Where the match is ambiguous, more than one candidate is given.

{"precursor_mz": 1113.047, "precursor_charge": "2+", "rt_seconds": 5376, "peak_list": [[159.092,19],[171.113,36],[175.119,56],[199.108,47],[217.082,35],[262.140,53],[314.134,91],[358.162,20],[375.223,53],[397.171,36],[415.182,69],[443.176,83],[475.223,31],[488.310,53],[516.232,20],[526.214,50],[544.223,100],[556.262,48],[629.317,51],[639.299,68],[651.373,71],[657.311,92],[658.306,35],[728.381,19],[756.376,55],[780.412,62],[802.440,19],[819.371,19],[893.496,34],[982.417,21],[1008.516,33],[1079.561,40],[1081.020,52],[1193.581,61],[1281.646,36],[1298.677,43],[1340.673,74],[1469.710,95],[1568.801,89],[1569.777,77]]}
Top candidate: TPTDELVEFNADIEYILDK
Assignment confidence: high, 99%
Bonds covered: 14 of 18
Protein: Uncharacterized protein (DPMN_105040, A0A9D4K0K3)
Observed mass: 2224.079 Da
Fragment assignments: 544.22 = b5; 1469.71 = y12; 657.31 = b6; 314.13 = int PTD; 1568.80 = y13; 443.18 = int PTDE; 1340.67 = y11; 651.37 = y5; 415.18 = b4; 639.30 = b6-H2O; 780.41 = y6; 756.38 = b7; 375.22 = y3; 262.14 = y2; 488.31 = y4; 629.32 = a6; 526.21 = b5-H2O; 556.26 = int PTDEL; 199.11 = b2; 1079.56 = y9; 397.17 = b4-H2O; 171.11 = a2; 217.08 = int TD; 893.50 = y7; 1008.52 = y8; 358.16 = int DEL; 516.23 = a5; 728.38 = a7

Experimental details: Species sampled: Dreissena polymorpha. Enzymatic digestion was performed using trypsin. Mass spectrometer: Q Exactive.